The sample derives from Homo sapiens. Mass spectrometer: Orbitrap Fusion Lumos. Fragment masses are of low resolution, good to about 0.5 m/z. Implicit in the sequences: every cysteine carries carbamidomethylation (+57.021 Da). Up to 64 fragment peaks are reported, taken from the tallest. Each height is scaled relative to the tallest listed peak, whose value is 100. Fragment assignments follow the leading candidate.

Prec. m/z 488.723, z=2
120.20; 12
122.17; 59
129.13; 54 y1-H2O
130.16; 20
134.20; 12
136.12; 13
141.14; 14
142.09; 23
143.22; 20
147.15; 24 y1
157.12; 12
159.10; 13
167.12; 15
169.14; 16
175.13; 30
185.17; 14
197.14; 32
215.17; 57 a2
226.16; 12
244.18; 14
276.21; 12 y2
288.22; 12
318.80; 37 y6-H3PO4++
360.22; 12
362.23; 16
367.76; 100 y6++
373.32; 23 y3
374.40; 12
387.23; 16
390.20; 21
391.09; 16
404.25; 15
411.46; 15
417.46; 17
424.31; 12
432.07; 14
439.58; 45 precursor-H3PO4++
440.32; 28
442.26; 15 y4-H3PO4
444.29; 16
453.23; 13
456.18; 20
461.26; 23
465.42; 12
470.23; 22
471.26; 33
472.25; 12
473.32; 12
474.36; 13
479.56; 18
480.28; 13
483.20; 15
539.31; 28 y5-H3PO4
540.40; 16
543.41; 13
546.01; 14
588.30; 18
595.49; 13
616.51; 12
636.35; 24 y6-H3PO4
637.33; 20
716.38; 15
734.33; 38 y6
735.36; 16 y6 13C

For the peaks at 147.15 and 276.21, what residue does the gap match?
Peak-to-peak difference 129.06; matches glutamate (E), residue mass 129.04.

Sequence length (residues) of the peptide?
Residues: 8.

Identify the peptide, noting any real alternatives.
ELPPS[+79.9663]PEK (almost certain, 99%)

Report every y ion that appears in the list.
y1, y2, y3 and y6.

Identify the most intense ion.
The m/z 367.76 peak is y6++, meaning the last 6 residues (PPSPEK), charge 2+.

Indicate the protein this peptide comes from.
Microtubule-associated protein 4 (MAP4, P27816), residues 692 to 699.

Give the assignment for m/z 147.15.
m/z 147.15 is due to y1, that is, the last residue (K), charge 1+.